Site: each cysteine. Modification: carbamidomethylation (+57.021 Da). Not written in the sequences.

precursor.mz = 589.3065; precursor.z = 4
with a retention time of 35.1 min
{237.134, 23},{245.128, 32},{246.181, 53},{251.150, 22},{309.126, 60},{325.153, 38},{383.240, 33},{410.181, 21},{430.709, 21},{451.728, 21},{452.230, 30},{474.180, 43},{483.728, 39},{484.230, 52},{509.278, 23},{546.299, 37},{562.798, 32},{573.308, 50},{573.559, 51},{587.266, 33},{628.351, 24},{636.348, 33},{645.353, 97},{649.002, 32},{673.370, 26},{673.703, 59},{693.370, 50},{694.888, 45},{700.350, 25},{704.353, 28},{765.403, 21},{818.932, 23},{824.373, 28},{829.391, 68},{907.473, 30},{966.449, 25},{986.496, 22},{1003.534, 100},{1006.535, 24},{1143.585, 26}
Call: [+42.0106]-MYHLLEHVGTKPNVFYHVK 0.85
Modifications: acetylation on the N-terminus
Molecular formula: C111H164N28O27S
Calculated monoisotopic mass: 2353.2041 Da
Error: -3.1 ppm
Bonds covered: 12 of 18
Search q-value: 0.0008
From protein: 4Fe-4S ferredoxin, iron-sulfur binding domain protein (Fjoh_1635, A5FJF2)
Position in protein: 997-1015
Species: Flavobacterium johnsoniae
Neutral mass: 2353.197 Da
Peak labels:
{237.134, 23} HV internal,{245.128, 32} n/a,{246.181, 53} y2,{251.150, 22} HL internal,{309.126, 60} a2,{325.153, 38} n/a,{383.240, 33} y3,{410.181, 21} n/a,{430.709, 21} n/a,{451.728, 21} n/a,{452.230, 30} n/a,{474.180, 43} b3,{483.728, 39} b7(2+),{484.230, 52} n/a,{509.278, 23} y13(3+),{546.299, 37} y4,{562.798, 32} n/a,{573.308, 50} n/a,{573.559, 51} n/a,{587.266, 33} b4,{628.351, 24} n/a,{636.348, 33} y11-H2O(2+),{645.353, 97} y11(2+),{649.002, 32} n/a,{673.370, 26} y17(3+),{673.703, 59} y17(3+) iso1,{693.370, 50} y5,{694.888, 45} y12(2+),{700.350, 25} b5,{704.353, 28} n/a,{765.403, 21} n/a,{818.932, 23} y14-H2O(2+),{824.373, 28} n/a,{829.391, 68} b6,{907.473, 30} n/a,{966.449, 25} b7,{986.496, 22} b16(2+),{1003.534, 100} y8,{1006.535, 24} n/a,{1143.585, 26} n/a

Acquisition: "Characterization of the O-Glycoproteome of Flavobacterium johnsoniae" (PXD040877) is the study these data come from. Source organism: Flavobacterium johnsoniae UW101. Sample conditions: strain: UW101; extract: SDS-PAGE gel bands, trypsin digest. Enzyme: trypsin. Mass spectrometer used: Orbitrap Fusion Lumos.